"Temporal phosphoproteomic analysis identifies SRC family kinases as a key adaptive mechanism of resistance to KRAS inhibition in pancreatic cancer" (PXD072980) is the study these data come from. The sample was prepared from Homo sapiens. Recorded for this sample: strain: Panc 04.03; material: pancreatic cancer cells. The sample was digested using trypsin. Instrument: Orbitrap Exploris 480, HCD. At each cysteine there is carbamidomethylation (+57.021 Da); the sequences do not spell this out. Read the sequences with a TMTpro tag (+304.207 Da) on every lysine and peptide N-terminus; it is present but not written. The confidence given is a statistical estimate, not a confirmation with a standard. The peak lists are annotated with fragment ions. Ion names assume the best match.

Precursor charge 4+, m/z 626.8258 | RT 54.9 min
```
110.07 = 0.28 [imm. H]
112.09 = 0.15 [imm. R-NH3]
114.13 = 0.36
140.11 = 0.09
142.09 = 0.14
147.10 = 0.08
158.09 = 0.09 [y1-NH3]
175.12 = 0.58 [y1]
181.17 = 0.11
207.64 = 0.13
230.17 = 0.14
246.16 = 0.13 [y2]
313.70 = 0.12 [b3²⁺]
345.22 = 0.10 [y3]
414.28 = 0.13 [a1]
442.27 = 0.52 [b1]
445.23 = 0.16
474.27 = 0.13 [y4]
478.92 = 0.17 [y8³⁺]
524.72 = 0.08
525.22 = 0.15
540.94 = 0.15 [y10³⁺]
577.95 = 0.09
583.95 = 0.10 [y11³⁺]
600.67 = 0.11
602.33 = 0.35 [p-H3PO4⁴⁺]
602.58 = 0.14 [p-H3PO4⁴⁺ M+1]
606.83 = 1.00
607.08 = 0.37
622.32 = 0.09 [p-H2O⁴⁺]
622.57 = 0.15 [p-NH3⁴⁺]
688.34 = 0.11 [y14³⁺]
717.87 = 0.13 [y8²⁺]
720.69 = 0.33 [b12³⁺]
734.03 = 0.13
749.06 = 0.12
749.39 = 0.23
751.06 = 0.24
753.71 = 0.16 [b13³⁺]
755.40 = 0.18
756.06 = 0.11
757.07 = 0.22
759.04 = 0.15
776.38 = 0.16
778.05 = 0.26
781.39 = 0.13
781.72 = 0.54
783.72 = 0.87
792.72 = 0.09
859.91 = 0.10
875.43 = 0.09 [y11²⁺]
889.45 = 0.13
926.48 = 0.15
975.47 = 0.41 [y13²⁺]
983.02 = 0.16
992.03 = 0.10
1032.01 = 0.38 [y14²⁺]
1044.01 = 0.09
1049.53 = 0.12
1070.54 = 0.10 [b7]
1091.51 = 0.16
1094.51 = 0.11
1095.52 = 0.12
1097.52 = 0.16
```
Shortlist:
#1 HIAEEADRKY[Phospho]EEVAR, probability 99%
Share of listed intensity explained: 39%; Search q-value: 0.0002; Stretches of unproven order: A6-D7, R8-E11